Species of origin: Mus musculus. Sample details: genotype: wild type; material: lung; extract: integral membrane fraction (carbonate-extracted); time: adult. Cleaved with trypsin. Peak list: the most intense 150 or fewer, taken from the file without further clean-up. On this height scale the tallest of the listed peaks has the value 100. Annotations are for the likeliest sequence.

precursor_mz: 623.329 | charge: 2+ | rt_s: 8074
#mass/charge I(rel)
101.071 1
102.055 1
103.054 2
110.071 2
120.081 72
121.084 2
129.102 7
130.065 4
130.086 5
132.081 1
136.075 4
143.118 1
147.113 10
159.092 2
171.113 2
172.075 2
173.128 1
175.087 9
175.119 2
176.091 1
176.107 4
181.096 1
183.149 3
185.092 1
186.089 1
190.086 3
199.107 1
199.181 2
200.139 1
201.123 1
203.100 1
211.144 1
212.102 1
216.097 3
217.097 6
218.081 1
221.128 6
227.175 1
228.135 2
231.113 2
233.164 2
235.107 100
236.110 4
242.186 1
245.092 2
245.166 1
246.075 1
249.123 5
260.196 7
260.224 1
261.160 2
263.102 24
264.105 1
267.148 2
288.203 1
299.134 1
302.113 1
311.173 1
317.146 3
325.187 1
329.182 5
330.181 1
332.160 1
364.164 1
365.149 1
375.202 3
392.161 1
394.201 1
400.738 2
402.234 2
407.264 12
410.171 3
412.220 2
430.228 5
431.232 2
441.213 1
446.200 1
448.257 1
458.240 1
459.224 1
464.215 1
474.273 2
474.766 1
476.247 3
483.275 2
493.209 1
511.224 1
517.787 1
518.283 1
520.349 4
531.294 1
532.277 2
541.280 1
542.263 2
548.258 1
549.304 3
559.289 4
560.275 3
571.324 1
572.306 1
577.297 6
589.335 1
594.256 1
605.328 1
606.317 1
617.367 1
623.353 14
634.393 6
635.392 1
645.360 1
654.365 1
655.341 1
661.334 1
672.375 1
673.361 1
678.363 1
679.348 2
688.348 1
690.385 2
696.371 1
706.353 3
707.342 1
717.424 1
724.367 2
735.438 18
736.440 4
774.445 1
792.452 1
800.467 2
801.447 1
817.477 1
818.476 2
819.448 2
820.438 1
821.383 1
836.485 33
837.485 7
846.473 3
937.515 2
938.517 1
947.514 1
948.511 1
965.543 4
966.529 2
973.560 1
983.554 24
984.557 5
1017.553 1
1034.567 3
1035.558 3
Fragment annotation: 147.113 y1; 260.196 y2; 407.264 y3; 520.349 y4; 634.393 y5; 735.438 y6; 836.485 y7; 983.554 y8; 263.102 b2; 410.171 b3; 129.102 y1-H2O; 130.086 y1-NH3; 242.186 y2-H2O; 617.367 y5-NH3; 717.424 y6-H2O; 818.476 y7-H2O; 965.543 y8-H2O; 966.529 y8-NH3; 483.275 y8-H2O²⁺; 245.092 b2-H2O; 392.161 b3-H2O; 493.209 b4-H2O; 594.256 b5-H2O; 821.383 b7-H2O; 235.107 a2; 185.092 int. TT-H2O; 200.139 int. NL-CO; 203.100 int. TT; 216.097 int. TN; 221.128 int. FT-CO; 228.135 int. NL; 231.113 int. FT-H2O; 233.164 int. LF-CO; 249.123 int. FT; 261.160 int. LF; 299.134 int. TTN-H2O; 311.173 int. TNL-H2O; 317.146 int. TTN; 329.182 int. TNL; 375.202 int. NLF; 430.228 int. TTNL; 464.215 int. FTTN; 476.247 int. TNLF; 120.081 Imm-F; 121.084 Imm-F M+1; 236.110 a2 M+1; 264.105 b2 M+1; 431.232 int. TTNL M+1; 635.392 y5 M+1; 736.440 y6 M+1; 837.485 y7 M+1; 984.557 y8 M+1
Proposed peptides:
  DFFTTNLFLK	99%
Modified residues: none; Chemical formula: C61H88N12O16; Monoisotopic mass: 1244.6441 Da; Backbone bonds with an ion: 8 of 9; Source protein: Uroplakin-1b (Upk1b, Q9Z2C6); Position in protein: 114-123